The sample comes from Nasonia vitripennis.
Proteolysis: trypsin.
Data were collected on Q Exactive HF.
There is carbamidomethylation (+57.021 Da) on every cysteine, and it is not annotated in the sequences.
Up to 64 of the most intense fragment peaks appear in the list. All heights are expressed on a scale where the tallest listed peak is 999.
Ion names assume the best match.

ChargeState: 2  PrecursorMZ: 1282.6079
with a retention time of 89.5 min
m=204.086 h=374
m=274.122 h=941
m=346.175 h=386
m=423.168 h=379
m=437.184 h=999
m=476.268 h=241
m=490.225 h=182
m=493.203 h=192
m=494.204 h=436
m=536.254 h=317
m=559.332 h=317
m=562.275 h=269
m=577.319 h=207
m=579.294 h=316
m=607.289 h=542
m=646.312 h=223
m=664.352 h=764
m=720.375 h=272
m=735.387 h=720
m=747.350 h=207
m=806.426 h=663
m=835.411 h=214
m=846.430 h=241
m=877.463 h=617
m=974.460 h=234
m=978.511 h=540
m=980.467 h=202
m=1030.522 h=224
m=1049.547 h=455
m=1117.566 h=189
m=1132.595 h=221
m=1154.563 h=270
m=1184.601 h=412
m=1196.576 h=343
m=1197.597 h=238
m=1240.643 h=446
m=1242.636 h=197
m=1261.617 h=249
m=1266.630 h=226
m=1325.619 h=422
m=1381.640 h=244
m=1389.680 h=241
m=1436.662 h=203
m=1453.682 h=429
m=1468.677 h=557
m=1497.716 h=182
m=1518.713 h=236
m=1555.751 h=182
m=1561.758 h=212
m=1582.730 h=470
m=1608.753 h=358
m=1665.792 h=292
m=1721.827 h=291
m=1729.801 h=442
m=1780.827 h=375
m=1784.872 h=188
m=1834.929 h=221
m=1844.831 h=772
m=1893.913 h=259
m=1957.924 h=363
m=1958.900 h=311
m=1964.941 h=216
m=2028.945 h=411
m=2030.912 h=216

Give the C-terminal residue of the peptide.
Lysine (K).

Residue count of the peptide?
23 residues long.

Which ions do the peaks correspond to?
| m/z | ion |
|---|---|
| 476.268 | y4 |
| 577.319 | y5 |
| 664.352 | y6 |
| 735.387 | y7 |
| 806.426 | y8 |
| 877.463 | y9 |
| 978.511 | y10 |
| 1049.547 | y11 |
| 1196.576 | y12 |
| 1325.619 | y13 |
| 1453.682 | y14 |
| 1582.730 | y15 |
| 1729.801 | y16 |
| 1844.831 | y17 |
| 1957.924 | y18 |
| 2028.945 | y19 |
| 274.122 | b2 |
| 437.184 | b3 |
| 536.254 | b4 |
| 607.289 | b5 |
| 720.375 | b6 |
| 835.411 | b7 |
| 1389.680 | y14-CH4SO |
| 1436.662 | y14-NH3 |
| 1665.792 | y16-CH4SO |
| 1780.827 | y17-CH4SO |
| 1893.913 | y18-CH4SO |
| 1964.941 | y19-CH4SO |
| 579.294 | a5 |
| 423.168 | internal CYV |
| 494.204 | internal CYVA |

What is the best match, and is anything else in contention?
LCYVALDFEQEM[Oxidation]ATAAASTSLEK, high

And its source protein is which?
Actin (100116889, A0A7M7LIZ1), residues 217 to 239; the same sequence is also encoded elsewhere (other genes: 1).